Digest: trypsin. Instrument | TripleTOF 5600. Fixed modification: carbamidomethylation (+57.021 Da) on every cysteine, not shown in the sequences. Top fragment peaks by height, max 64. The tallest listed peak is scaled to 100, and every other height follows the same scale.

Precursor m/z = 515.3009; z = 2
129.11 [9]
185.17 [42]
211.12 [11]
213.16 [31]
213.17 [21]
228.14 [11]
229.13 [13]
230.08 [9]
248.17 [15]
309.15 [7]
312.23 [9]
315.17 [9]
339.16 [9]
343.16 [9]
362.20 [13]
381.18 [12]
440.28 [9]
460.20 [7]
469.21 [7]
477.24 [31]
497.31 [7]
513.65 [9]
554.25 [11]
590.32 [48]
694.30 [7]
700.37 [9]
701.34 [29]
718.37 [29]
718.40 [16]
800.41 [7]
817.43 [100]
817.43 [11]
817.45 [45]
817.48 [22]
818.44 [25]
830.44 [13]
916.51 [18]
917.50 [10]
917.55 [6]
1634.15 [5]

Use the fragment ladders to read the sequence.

The precursor m/z of 515.3009 at charge 2+ translates to a neutral mass of 1028.587 Da.

y-ion ladder, read starting at the C-terminus, from H2O plus a proton (19.018):
y2 248.17: +229.15 = perhaps K + T (order unknown)
y3 362.20: +114.03 = N
y4 477.24: +115.04 = D
y5 590.32: +113.08 = L/I
y6 718.37: +128.05 = Q
y7 817.43: +99.06 = V
y8 916.51: +99.08 = V
MH+ minus the last y ion: 113.08 = L/I

b-ion ladder, read starting at the N-terminus, from a single proton (1.007):
b2 213.16: +212.15 = perhaps L/I + V (order unknown)
b3 312.23: +99.07 = V
b4 440.28: +128.05 = Q

Combined: LVVQLDN[229.15 Da]. These steps give only the mass of each gap. Read L as L or I.

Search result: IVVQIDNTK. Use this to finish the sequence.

Gap 229.15 -> TK (229.143)
Whole peptide: calculated 1028.587 Da, measured 1028.587.

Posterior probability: 99%
Fragment ions:
185.17,a2
213.16,b2
228.14,VQ internal
248.17,y2
312.23,b3
343.16,IDN internal
362.20,y3
440.28,b4
460.20,y4-NH3
477.24,y4
590.32,y5
700.37,y6-H2O
701.34,y6-NH3
718.37,y6
800.41,y7-NH3
817.43,y7
916.51,y8